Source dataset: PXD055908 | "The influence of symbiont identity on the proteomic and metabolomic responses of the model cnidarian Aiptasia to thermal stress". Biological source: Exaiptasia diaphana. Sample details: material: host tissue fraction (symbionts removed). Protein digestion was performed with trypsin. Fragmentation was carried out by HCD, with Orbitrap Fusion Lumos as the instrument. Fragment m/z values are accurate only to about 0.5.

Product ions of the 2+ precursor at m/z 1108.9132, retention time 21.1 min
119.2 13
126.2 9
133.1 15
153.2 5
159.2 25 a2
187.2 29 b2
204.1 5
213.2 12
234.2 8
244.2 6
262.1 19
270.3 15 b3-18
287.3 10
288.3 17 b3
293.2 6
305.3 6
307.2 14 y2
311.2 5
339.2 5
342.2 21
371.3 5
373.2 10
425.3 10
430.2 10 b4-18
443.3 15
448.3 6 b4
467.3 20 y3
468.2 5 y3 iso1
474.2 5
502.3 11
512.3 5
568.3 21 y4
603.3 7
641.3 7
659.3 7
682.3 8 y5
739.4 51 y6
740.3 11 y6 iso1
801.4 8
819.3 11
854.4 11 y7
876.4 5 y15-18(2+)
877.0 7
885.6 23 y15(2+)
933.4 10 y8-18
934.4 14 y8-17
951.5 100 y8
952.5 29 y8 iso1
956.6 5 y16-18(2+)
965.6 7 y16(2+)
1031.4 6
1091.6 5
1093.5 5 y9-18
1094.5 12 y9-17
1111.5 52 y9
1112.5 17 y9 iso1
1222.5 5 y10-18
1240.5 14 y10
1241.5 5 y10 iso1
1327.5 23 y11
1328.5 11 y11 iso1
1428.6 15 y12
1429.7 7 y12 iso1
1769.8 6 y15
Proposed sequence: SVTC[Carbamidomethyl]PDETSEC[Carbamidomethyl]PDGNTC[Carbamidomethyl]C[Carbamidomethyl]K
How sure: 99%
Mods: carbamidomethylation on C4, carbamidomethylation on C11, carbamidomethylation on C17 and carbamidomethylation on C18; Elemental formula: C83H133N25O38S4; Monoisotopic mass: 2215.8126 Da; Share of listed intensity explained: 70%; Bond coverage: 14 of 18; Observed mass: 2215.812 Da